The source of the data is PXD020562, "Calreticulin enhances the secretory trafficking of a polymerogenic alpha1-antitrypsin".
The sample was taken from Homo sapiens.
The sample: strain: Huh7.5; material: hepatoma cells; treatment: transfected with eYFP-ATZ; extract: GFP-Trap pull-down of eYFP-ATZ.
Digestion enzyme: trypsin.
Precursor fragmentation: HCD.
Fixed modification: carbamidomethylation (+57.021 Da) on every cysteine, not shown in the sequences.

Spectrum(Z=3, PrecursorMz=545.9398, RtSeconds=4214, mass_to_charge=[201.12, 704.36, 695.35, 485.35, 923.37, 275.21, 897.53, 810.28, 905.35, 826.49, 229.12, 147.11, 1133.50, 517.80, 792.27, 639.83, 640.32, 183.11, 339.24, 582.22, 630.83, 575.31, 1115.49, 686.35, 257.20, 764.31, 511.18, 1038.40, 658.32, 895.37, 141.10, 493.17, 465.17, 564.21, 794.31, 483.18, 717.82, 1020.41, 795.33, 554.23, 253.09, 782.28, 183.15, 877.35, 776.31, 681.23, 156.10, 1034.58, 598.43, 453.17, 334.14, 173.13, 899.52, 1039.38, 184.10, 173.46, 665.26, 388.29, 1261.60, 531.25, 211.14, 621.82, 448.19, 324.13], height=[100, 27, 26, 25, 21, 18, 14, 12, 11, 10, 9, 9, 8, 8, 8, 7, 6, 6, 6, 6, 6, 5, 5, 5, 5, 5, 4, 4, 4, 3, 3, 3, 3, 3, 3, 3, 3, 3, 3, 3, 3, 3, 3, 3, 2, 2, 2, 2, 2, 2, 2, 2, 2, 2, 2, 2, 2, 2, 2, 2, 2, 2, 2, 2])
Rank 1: no reliable match